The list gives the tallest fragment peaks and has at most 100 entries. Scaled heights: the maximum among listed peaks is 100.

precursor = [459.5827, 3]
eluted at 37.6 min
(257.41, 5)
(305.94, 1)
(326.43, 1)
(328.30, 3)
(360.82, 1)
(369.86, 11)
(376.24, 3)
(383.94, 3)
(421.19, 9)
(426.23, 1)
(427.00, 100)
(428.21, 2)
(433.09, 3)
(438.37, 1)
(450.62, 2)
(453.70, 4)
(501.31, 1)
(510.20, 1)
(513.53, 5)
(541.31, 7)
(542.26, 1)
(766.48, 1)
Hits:
  (+229.16)-AIGS(+79.97)EPHK(+229.16) (0.99)
Chemical formula: C52[13C]8H100N13[15N]2O19P | Calculated mass: 1375.7267 Da | Explained intensity: 76% | Bonds covered: 3 of 7 | Observed mass: 1375.726 Da | Stretches of unproven order: A1-S4, E5-P6
Identified fragments: 257.41 y2 2+; 369.86 y4 2+; 376.24 y1; 383.94 b6-H3PO4 2+; 427.00 parent-H3PO4 3+; 513.53 y2; 766.48 b6-H3PO4

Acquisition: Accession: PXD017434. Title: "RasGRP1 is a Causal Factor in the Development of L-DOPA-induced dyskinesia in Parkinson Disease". Species: Mus musculus. Experimental condition: material: striatum; treatment: L-DOPA; extract: phosphopeptide enrichment (Fe-NTA). Protease for the digest: trypsin. Note that the data were acquired on Orbitrap Fusion with CID fragmentation. Low-resolution MS/MS; allow 0.5 m/z on fragment masses.